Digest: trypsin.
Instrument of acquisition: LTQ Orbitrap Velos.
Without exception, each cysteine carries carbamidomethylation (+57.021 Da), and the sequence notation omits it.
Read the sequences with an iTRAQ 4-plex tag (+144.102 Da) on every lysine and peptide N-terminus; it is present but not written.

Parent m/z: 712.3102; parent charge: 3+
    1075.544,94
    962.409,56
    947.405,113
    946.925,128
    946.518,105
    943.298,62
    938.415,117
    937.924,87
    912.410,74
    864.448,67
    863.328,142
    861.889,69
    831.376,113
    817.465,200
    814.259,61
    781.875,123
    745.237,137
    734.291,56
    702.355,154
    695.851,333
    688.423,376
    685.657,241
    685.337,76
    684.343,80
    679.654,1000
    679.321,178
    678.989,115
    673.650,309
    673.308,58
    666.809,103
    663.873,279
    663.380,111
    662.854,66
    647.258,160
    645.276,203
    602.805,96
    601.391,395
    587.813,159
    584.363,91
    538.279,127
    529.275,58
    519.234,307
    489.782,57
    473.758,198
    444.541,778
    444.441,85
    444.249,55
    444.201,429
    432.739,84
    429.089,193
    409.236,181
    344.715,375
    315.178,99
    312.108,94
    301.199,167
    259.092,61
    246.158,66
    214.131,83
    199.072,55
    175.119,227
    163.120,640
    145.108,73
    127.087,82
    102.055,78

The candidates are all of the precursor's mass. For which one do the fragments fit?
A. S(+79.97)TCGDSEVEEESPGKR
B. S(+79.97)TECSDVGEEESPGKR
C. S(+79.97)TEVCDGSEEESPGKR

Answer A: S(+79.97)TCGDSEVEEESPGKR. The matched b and y ions number 17 for A, 14 for B and 14 for C.

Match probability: 90%
Close rivals: ST(+79.97)CGDSEVEEESPGKR 5%
Peak identities (first sequence): imm E = 102.055; cleaved tag = 145.108; y1+ = 175.119; int(EE) = 259.092; y4++ = 301.199; b1+ = 312.108; b2-H3PO4+ = 315.178; y5++ = 344.715; y6++ = 409.236; y7++ = 473.758; y8-H2O++ = 529.275; y8++ = 538.279; y4-NH3+ = 584.363; y9++ = 587.813; y4+ = 601.391; b5-H3PO4+ = 647.258; p-H3PO4+++ = 679.654; y5+ = 688.423; y11++ = 695.851; b6-H3PO4+ = 734.291; b5+ = 745.237; y13++ = 781.875; b6-H2O+ = 814.259; y6+ = 817.465; y14++ = 861.889; b7-H3PO4+ = 863.328; y15++ = 912.410; b7-H2O+ = 943.298; b8-H3PO4+ = 962.409; y8+ = 1075.544